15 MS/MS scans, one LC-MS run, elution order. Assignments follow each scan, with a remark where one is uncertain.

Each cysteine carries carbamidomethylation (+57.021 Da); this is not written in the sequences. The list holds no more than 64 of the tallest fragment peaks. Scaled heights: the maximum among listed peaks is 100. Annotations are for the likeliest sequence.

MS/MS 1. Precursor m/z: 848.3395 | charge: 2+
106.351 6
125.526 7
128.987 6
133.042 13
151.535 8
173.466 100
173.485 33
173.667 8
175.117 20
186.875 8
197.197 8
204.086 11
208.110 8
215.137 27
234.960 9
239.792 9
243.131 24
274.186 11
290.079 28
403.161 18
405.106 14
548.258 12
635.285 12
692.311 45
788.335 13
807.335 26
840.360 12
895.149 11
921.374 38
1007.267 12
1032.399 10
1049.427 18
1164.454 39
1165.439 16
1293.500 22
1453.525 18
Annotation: 175.117 is y1, 274.186 is y2, 548.258 is y4, 635.285 is y5, 692.311 is y6, 807.335 is y7, 921.374 is y8, 1049.427 is y9, 1164.454 is y10, 1293.500 is y11, 1453.525 is y12, 243.131 is b2, 403.161 is b3, 1032.399 is y9-NH3, 215.137 is a2, 290.079 is internal-EC, 405.106 is internal-CED, 133.042 is Imm-C(cam)
Possible sequences:
1) IECEDQNDGSCNVR, 99%
Modified residues: only the fixed ones; Formula: C63H102N22O29S2; Backbone bonds with an ion: 11 of 13; Taxon: Labeo rohita

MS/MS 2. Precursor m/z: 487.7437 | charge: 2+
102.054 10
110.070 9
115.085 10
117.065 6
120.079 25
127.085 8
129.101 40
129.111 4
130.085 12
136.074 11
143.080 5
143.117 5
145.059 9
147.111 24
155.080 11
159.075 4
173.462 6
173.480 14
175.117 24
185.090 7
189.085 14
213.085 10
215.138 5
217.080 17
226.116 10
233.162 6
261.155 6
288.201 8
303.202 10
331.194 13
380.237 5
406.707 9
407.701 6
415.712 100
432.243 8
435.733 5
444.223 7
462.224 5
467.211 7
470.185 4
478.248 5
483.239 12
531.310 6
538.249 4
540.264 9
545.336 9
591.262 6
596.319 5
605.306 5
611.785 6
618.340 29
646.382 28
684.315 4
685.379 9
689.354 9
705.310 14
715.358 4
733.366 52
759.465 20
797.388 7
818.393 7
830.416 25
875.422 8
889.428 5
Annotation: 147.111 is y1, 303.202 is y3, 432.243 is y4, 531.310 is y5, 618.340 is y6, 733.366 is y7, 830.416 is y8, 415.712 is y8++, 444.223 is y9++, 145.059 is b2, 129.101 is y1-H2O, 130.085 is y1-NH3, 715.358 is y7-H2O, 406.707 is y8-H2O++, 117.065 is a2, 102.054 is Imm-E
Possible sequences:
1) SGPDSVEGVK, 99%
Modified residues: none; Formula: C40H67N11O17; Backbone bonds with an ion: 8 of 9; Taxon: Labeo rohita

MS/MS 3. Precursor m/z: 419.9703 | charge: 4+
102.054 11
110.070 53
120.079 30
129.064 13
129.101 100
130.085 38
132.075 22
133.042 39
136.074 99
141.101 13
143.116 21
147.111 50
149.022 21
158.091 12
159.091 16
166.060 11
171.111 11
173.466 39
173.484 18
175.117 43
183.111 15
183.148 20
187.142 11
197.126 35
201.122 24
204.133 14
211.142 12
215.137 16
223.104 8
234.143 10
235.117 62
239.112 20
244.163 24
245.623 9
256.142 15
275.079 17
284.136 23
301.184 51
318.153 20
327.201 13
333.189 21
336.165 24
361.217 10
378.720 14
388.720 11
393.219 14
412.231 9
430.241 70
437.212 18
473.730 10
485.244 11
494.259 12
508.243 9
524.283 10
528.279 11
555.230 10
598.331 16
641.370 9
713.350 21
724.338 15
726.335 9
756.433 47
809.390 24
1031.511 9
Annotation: 147.111 is y1, 333.189 is y2, 430.241 is y3, 756.433 is y6, 378.720 is y6++, 336.165 is b3, 437.212 is b4, 129.101 is y1-H2O, 130.085 is y1-NH3, 412.231 is y3-H2O, 641.370 is y5-H2O, 318.153 is b3-H2O, 171.111 is a2, 327.201 is internal-PTK, 110.070 is Imm-H, 133.042 is Imm-C(cam), 159.091 is Imm-W
Possible sequences:
1) TPHTPLNCPTKPWK, 90%
Modified residues: only the fixed ones; Formula: C76H117N21O20S; Backbone bonds with an ion: 6 of 13

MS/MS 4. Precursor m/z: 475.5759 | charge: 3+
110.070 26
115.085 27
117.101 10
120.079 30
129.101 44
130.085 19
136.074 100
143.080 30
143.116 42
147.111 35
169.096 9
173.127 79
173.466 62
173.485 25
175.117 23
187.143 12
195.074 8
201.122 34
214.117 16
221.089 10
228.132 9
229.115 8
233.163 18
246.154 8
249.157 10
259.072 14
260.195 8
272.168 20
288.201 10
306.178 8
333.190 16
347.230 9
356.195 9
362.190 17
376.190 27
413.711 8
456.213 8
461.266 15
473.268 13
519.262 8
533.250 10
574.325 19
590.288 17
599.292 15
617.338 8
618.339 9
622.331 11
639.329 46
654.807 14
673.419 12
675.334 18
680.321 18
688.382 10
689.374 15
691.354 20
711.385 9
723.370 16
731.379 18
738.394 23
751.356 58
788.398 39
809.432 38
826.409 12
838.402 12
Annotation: 175.117 is y1, 376.190 is y4, 574.325 is y6, 711.385 is y7, 356.195 is y7++, 826.409 is y8, 413.711 is y8++, 228.132 is b2, 599.292 is b5, 590.288 is y11-H2O++, 654.807 is y12-NH3++, 110.070 is Imm-H
Possible sequences:
1) VQEEIDHVVGGSR, 90%
Modified residues: none; Formula: C59H97N19O22; Backbone bonds with an ion: 6 of 12

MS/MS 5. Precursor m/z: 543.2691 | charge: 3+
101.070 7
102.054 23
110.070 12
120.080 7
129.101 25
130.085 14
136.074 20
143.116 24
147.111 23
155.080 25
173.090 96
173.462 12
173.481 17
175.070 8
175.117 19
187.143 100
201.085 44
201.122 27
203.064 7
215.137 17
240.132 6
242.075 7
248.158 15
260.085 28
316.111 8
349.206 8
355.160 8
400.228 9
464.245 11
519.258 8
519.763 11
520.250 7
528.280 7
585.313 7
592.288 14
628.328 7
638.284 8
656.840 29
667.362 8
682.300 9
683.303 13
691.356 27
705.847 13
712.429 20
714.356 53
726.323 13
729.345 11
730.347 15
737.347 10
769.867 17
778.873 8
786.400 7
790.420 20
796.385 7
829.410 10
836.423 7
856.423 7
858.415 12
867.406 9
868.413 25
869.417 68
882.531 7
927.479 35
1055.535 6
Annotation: 147.111 is y1, 248.158 is y2, 349.206 is y3, 592.288 is y5, 691.356 is y6, 790.420 is y7, 927.479 is y8, 464.245 is y8++, 1055.535 is y9, 628.328 is y11++, 656.840 is y12++, 714.356 is y13++, 778.873 is y14++, 201.085 is b2, 316.111 is b3, 129.101 is y1-H2O, 130.085 is y1-NH3, 519.763 is y9-NH3++, 705.847 is y13-NH3++, 769.867 is y14-H2O++, 682.300 is b13-NH3++, 173.090 is a2, 201.122 is internal-SL, 242.075 is internal-DGS-H2O, 260.085 is internal-DGS, 101.070 is Imm-Q, 102.054 is Imm-E, 110.070 is Imm-H
Possible sequences:
1) AEDGSLQHVVNETTK, 99%
Modified residues: none; Formula: C67H110N20O27; Backbone bonds with an ion: 12 of 14

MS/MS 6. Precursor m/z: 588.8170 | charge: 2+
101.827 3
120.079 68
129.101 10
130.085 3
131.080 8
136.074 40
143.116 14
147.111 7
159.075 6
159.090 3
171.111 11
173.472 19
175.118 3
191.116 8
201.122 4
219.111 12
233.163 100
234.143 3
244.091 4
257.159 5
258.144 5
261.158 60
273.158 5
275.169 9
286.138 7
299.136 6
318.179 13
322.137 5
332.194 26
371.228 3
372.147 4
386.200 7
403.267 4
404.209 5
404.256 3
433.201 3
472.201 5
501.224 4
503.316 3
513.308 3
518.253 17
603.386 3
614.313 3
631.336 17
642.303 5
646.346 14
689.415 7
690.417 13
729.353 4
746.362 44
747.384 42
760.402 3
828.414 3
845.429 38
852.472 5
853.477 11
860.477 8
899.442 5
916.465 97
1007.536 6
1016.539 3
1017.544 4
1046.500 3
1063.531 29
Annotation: 147.111 is y1, 275.169 is y2, 404.209 is y3, 518.253 is y4, 631.336 is y5, 746.362 is y6, 845.429 is y7, 916.465 is y8, 1063.531 is y9, 261.158 is b2, 332.194 is b3, 129.101 is y1-H2O, 130.085 is y1-NH3, 257.159 is y2-H2O, 258.144 is y2-NH3, 386.200 is y3-H2O, 501.224 is y4-NH3, 614.313 is y5-NH3, 899.442 is y8-NH3, 1046.500 is y9-NH3, 233.163 is a2, 143.116 is internal-AV-CO, 171.111 is internal-AV, 191.116 is internal-FA-CO, 219.111 is internal-FA, 244.091 is internal-NE, 286.138 is internal-AVD, 318.179 is internal-FAV, 372.147 is internal-NEQ, 433.201 is internal-FAVD, 472.201 is internal-DINE, 120.079 is Imm-F
Possible sequences:
1) IFAVDINEQK, 99%
Modified residues: none; Formula: C53H85N13O17; Backbone bonds with an ion: 9 of 9; Taxon: Labeo rohita

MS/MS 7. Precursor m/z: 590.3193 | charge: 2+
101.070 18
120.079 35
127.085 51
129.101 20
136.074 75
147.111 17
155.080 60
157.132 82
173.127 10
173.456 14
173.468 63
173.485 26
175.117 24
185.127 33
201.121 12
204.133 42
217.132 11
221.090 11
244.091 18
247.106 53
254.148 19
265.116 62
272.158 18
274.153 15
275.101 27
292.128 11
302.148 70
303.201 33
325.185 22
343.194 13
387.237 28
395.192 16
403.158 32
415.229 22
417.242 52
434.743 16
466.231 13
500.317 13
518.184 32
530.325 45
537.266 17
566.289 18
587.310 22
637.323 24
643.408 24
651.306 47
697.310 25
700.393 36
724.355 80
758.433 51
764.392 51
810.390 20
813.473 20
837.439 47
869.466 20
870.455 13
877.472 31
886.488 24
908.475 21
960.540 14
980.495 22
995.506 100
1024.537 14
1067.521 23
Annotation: 175.117 is y1, 566.289 is y4, 637.323 is y5, 724.355 is y6, 837.439 is y7, 908.475 is y8, 995.506 is y9, 185.127 is b2, 272.158 is b3, 343.194 is b4, 254.148 is b3-H2O, 325.185 is b4-H2O, 157.132 is a2, 136.074 is Imm-Y
Possible sequences:
1) AISALSAVYER, 90%
Modified residues: none; Formula: C52H86N14O17; Backbone bonds with an ion: 7 of 10
Likely interfering peptide: ISGLIYEETR (2+), giving 201.121 is b2, 697.310 is y5, 810.390 is y6, 980.495 is y8, 1067.521 is y9

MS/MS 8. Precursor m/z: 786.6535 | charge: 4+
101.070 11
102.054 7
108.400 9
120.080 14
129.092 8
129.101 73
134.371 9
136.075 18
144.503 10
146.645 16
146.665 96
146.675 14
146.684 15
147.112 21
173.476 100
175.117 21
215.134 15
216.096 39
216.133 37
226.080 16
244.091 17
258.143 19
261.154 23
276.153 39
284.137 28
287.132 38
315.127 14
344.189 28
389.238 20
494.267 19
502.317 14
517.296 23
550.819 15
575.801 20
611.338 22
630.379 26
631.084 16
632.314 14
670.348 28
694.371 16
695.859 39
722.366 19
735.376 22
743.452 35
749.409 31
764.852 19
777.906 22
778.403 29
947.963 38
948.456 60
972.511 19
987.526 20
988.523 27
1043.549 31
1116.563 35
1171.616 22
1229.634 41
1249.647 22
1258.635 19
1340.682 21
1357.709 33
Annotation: 147.112 is y1, 261.154 is y2, 947.963 is y16++, 632.314 is y16+++, 216.096 is b2, 287.132 is b3, 987.526 is b9, 494.267 is b9++, 575.801 is b10++, 1249.647 is b11, 129.101 is y1-H2O, 101.070 is Imm-Q, 102.054 is Imm-E, 136.075 is Imm-Y
Possible sequences:
1) TNALKPPHQYVPWITINGEHTEDLQNK, 90%
Modified residues: none; Formula: C141H215N39O43; Backbone bonds with an ion: 7 of 26; Taxon: Labeo rohita
Likely interfering peptide: SKQLEDELIQLEK (2+), giving 216.133 is b2, 276.153 is y2, 344.189 is b3, 389.238 is y3, 517.296 is y4, 630.379 is y5, 1116.563 is y9, 1357.709 is y11

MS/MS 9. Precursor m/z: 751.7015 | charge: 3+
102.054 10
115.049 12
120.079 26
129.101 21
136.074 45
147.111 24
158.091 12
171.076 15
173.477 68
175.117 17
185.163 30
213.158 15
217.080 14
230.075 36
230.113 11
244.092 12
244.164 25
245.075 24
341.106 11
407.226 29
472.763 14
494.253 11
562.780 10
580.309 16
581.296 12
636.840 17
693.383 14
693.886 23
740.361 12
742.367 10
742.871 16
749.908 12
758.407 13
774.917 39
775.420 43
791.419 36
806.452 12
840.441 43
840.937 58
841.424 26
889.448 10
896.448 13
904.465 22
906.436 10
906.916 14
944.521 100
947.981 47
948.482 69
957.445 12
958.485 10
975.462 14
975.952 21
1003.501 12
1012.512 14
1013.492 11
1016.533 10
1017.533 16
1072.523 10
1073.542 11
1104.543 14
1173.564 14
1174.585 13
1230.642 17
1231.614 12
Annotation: 147.111 is y1, 407.226 is y3, 494.253 is y4, 581.296 is y5, 791.419 is y7, 906.436 is y8, 1003.501 is y9, 580.309 is y10++, 636.840 is y11++, 693.383 is y12++, 774.917 is y13++, 840.441 is y14++, 904.465 is y15++, 947.981 is y16++, 1012.512 is y17++, 115.049 is b2, 230.075 is b3, 129.101 is y1-H2O, 341.106 is b4-H2O, 102.054 is Imm-E, 136.074 is Imm-Y, 775.420 is y13++ M+1, 840.937 is y14++ M+1, 948.482 is y16++ M+1
Possible sequences:
1) GGDESQMYLIRPDPLSSPYK, 99%
Modified residues: none; Formula: C99H153N25O33S; Backbone bonds with an ion: 16 of 19; Taxon: Labeo rohita

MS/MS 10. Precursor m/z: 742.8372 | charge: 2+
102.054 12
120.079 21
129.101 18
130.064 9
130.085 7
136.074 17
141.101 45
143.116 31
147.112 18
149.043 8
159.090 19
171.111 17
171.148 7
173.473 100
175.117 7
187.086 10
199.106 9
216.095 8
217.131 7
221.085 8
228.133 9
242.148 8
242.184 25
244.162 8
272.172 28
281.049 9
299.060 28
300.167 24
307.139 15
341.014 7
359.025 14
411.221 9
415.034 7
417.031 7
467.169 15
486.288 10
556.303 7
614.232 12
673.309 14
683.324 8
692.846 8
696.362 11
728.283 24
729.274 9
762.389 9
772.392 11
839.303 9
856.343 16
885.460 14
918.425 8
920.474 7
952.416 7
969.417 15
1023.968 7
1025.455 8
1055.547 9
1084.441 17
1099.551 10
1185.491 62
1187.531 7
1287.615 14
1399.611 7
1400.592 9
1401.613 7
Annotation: 147.112 is y1, 307.139 is y2, 467.169 is y3, 614.232 is y4, 728.283 is y5, 856.343 is y6, 969.417 is y7, 1084.441 is y8, 1185.491 is y9, 300.167 is b2, 129.101 is y1-H2O, 130.085 is y1-NH3, 839.303 is y6-NH3, 272.172 is a2, 120.079 is Imm-F, 159.090 is Imm-W
Possible sequences:
1) LWTDLQNFCCK, 99%
Modified residues: only the fixed ones; Formula: C65H97N17O19S2; Backbone bonds with an ion: 9 of 10; Taxon: Labeo rohita
Likely interfering peptide: TPTSDVLVFDYTK (2+), giving 199.106 is b2, 411.221 is y3, 673.309 is y5, 885.460 is y7, 1099.551 is y9

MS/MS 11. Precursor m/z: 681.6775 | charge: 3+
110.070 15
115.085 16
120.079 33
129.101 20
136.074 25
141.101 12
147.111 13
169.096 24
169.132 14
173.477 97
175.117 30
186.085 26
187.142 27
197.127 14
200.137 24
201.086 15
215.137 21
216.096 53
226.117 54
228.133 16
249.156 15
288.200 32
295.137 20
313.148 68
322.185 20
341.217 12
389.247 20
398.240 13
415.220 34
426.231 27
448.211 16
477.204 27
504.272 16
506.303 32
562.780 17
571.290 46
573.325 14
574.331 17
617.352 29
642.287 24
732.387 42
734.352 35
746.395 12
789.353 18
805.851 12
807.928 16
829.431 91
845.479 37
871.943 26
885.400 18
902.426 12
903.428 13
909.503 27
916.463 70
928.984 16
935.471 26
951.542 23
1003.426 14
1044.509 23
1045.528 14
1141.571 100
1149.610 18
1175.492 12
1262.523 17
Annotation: 175.117 is y1, 288.200 is y2, 389.247 is y3, 504.272 is y4, 617.352 is y5, 732.387 is y6, 829.431 is y7, 415.220 is y7++, 916.463 is y8, 1141.571 is y10, 571.290 is y10++, 216.096 is b2, 477.204 is b4, 902.426 is b8, 562.780 is y10-NH3++, 885.400 is b8-NH3, 295.137 is internal-PSQ-H2O, 313.148 is internal-PSQ, 426.231 is internal-PSQL, 120.079 is Imm-F, 903.428 is b8 M+1
Possible sequences:
1) NTNFPSQLPQSPDIDTLR, 99%
Modified residues: none; Formula: C88H139N25O31; Backbone bonds with an ion: 11 of 17; Taxon: Labeo rohita
Likely interfering peptide: LAHLAPELPAVAEFSTAETMGHSADR (4+), giving 322.185 is b3, 448.211 is y4, 506.303 is b5, 642.287 is y6, 845.479 is b8, 1175.492 is y11, 1262.523 is y12

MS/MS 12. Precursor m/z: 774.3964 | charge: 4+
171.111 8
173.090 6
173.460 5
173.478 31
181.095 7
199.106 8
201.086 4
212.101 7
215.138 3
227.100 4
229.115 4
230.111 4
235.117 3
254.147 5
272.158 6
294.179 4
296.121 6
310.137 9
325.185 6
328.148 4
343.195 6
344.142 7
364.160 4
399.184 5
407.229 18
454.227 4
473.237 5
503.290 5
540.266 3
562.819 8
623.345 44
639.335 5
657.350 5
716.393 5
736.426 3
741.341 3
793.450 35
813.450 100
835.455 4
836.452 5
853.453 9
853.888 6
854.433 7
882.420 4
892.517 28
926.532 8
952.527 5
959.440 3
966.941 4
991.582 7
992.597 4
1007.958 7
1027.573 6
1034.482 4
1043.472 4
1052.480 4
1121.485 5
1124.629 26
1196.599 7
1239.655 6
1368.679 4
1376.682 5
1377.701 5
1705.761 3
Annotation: 623.345 is y5, 736.426 is y6, 793.450 is y7, 892.517 is y8, 991.582 is y9, 1376.682 is y25++, 171.111 is b2, 272.158 is b3, 343.195 is b4, 1052.480 is b20++, 254.147 is b3-H2O, 325.185 is b4-H2O, 454.227 is b5-H2O, 882.420 is b9-H2O, 1007.958 is b19-H2O++, 1043.472 is b20-H2O++, 212.101 is internal-GTA-H2O, 230.111 is internal-GTA, 310.137 is internal-PET-H2O, 328.148 is internal-PET, 364.160 is internal-EHP, 399.184 is internal-PETA
Possible sequences:
1) LGTAEIEDALDEHPDVPETAVVGIPHEIK, 90%
Modified residues: none; Formula: C136H216N34O48; Backbone bonds with an ion: 8 of 28; Taxon: Labeo rohita

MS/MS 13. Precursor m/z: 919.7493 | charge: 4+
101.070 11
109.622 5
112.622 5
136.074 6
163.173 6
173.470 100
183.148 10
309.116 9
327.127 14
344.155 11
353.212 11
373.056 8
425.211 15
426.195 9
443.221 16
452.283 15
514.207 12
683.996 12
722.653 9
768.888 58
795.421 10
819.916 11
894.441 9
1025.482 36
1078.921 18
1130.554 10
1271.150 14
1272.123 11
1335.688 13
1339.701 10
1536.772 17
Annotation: 1536.772 is y14, 768.888 is y14++, 1025.482 is y19++, 683.996 is y19+++, 1130.554 is y21++, 1271.150 is y24++, 344.155 is b3, 443.221 is b4, 795.421 is b8, 327.127 is b3-NH3, 425.211 is b4-H2O, 426.195 is b4-NH3, 101.070 is a1, 452.283 is internal-PLAAV, 514.207 is internal-PADET, 136.074 is Imm-Y
Possible sequences:
1) QSQVPLAAVIKPLAPLPADETPPYLVDHGESGPIR, 60%
2) other, 40%

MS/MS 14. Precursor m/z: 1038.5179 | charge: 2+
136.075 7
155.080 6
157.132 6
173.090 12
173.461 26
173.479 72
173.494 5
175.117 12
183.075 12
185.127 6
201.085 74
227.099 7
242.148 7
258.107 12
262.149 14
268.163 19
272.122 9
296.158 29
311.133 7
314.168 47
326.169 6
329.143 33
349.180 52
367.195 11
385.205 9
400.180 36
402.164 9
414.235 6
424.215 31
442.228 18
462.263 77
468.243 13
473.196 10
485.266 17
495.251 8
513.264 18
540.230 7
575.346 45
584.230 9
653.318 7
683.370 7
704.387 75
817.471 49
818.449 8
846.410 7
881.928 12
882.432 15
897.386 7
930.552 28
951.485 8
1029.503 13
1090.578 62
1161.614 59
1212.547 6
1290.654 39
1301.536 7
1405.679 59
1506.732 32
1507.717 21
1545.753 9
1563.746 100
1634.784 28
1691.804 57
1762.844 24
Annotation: 175.117 is y1, 262.149 is y2, 349.180 is y3, 462.263 is y4, 575.346 is y5, 704.387 is y6, 817.471 is y7, 930.552 is y8, 1090.578 is y9, 1161.614 is y10, 1290.654 is y11, 1405.679 is y12, 1506.732 is y13, 1563.746 is y14, 1634.784 is y15, 1691.804 is y16, 846.410 is y16++, 1762.844 is y17, 881.928 is y17++, 201.085 is b2, 314.168 is b3, 385.205 is b4, 442.228 is b5, 513.264 is b6, 1545.753 is y14-H2O, 183.075 is b2-H2O, 296.158 is b3-H2O, 367.195 is b4-H2O, 424.215 is b5-H2O, 495.251 is b6-H2O, 653.318 is b8-H2O, 897.386 is b10-H2O, 173.090 is a2, 485.266 is a6, 1029.503 is precursor-H2O++, 157.132 is internal-AI-CO, 185.127 is internal-AI, 242.148 is internal-IAG, 882.432 is y17++ M+1
Possible sequences:
1) EAIAGAGTDEACLIEILSSR, 99%
Modified residues: only the fixed ones; Formula: C86H146N24O33S; Backbone bonds with an ion: 18 of 19

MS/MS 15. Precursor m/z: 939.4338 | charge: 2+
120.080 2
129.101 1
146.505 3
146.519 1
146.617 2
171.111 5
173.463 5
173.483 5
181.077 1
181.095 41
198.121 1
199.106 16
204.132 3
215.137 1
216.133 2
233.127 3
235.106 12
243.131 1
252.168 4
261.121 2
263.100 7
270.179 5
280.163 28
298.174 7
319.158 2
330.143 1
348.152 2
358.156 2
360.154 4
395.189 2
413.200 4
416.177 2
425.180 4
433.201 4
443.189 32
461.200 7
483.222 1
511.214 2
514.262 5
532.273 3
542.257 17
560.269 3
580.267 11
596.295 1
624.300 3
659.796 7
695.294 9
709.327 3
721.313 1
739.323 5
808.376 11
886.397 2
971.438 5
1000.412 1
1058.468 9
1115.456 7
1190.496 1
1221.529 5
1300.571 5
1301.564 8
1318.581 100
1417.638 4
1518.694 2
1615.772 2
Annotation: 204.132 is y2, 319.158 is y3, 433.201 is y4, 580.267 is y5, 695.294 is y6, 808.376 is y7, 971.438 is y8, 1058.468 is y9, 1221.529 is y10, 1318.581 is y11, 659.796 is y11++, 1417.638 is y12, 709.327 is y12++, 1518.694 is y13, 263.100 is b2, 360.154 is b3, 461.200 is b4, 560.269 is b5, 129.101 is y1-H2O, 416.177 is y4-NH3, 1300.571 is y11-H2O, 1301.564 is y11-NH3, 443.189 is b4-H2O, 542.257 is b5-H2O, 235.106 is a2, 532.273 is a5, 171.111 is internal-PT-CO, 181.095 is internal-PT-H2O, 199.106 is internal-PT, 233.127 is internal-PY-CO, 261.121 is internal-PY, 280.163 is internal-PTV-H2O, 298.174 is internal-PTV, 330.143 is internal-PYS-H2O, 348.152 is internal-PYS, 511.214 is internal-PYSY, 624.300 is internal-PYSYL, 739.323 is internal-PYSYLD, 120.080 is Imm-F
Possible sequences:
1) DFPTVPYSYLDFNDGK, 99%
Modified residues: none; Formula: C88H120N18O28; Backbone bonds with an ion: 13 of 15

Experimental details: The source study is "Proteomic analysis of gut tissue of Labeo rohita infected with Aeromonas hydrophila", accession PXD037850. The sample was sourced from Labeo rohita. Proteomic comparison of intestine tissue of Labeo rohita (rohu) infected with Aeromonas hydrophila versus PBS-injected controls, sampled 48 hours after challenge. Label-free discovery proteomics on four pooled samples per group, with targeted SRM validation. Sample conditions: material: intestine tissue; treatment: vehicle (PBS injection); time: 48 hours post infection. For digestion, trypsin was used. Setup: Orbitrap Fusion, HCD.